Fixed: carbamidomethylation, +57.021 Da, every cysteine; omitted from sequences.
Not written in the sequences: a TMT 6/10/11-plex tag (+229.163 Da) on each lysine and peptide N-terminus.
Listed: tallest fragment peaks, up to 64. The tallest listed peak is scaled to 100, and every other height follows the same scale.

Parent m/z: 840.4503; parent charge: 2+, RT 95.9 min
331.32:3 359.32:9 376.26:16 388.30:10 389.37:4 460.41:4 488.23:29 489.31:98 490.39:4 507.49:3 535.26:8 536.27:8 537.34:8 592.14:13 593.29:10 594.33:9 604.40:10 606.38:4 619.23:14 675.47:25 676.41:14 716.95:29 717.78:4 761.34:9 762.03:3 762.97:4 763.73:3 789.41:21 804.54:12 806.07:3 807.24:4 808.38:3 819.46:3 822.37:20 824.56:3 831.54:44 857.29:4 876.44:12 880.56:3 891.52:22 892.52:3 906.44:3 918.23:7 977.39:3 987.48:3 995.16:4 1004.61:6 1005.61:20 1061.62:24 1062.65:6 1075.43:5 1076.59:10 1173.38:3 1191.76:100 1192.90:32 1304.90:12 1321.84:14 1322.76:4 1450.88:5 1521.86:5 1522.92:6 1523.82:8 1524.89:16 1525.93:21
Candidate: EEMGLSEADLK
Chance of being right: 99%
PTMs: only the fixed ones
Intensity explained: 67%
Bond coverage: 10 of 10
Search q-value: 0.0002
Organism: Paratrimastix pyriformis
Order not shown by the fragments: none
Fragment ions: 331.32 a1; 359.32 b1; 376.26 y1; 460.41 a2; 488.23 b2; 489.31 y2; 490.39 y2 isotope; 604.40 y3; 619.23 b3; 675.47 y4; 789.41 b5; 804.54 y5; 831.54 precursor-H2O^2+; 876.44 b6; 891.52 y6; 892.52 y6 isotope; 1004.61 y7; 1005.61 b7; 1061.62 y8; 1062.65 y8 isotope; 1076.59 b8; 1191.76 b9; 1192.90 b9 isotope; 1304.90 b10 or y10-NH3; 1321.84 y10; 1322.76 y10 isotope

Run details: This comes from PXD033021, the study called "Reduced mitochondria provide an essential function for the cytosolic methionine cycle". The sample was obtained from Paratrimastix pyriformis. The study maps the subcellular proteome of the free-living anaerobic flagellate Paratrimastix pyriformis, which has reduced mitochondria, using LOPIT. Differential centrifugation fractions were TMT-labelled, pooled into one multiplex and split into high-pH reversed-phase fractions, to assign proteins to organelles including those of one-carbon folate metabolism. Sample details: material: cells; tmt channels: differential centrifugation subcellular fractions (LOPIT). Protease: trypsin. Instrument: Orbitrap Fusion (fragmentation by CID). Expect fragment mass errors of up to 0.5 m/z.